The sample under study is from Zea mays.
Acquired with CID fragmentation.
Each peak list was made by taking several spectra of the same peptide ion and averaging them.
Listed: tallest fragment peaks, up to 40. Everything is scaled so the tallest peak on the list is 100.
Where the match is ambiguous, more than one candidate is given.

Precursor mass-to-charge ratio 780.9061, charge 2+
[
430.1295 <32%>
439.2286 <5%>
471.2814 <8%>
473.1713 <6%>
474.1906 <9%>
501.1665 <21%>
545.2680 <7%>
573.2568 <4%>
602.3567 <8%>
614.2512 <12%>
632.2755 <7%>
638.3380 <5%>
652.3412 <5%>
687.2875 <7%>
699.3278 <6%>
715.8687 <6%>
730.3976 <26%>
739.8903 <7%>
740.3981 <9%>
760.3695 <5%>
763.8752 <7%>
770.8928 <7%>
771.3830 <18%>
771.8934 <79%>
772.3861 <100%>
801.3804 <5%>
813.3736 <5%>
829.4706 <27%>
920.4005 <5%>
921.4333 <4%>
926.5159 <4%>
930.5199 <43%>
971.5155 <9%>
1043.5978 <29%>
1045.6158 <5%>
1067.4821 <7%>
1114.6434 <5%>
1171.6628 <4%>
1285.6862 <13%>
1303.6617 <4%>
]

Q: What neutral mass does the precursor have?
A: 1559.798 Da, the result of (m/z minus 1.00728) times 2.

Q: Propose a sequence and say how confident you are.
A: QM(ox)NGALTVEQALAAK - high, 99%

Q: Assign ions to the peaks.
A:
y7: 730.3976
y8: 829.4706
y9: 930.5199
y10: 1043.5978
y11: 1114.6434
y12: 1171.6628
y13: 1285.6862
b4-NH3: 430.1295
b5-NH3: 501.1665
b6-NH3: 614.2512
b8-H2O: 813.3736
p-H2O^2: 771.8934
p-NH3^2: 772.3861

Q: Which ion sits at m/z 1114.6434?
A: The peak at m/z 1114.6434 belongs to y11, i.e. the last 11 residues (ALTVEQALAAK), charge 1+.

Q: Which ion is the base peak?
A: Assignment for m/z 772.3861: p-NH3^2, i.e. the whole peptide after loss of ammonia.

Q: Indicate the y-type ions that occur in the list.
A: y7, y8, y9, y10, y11, y12 and y13.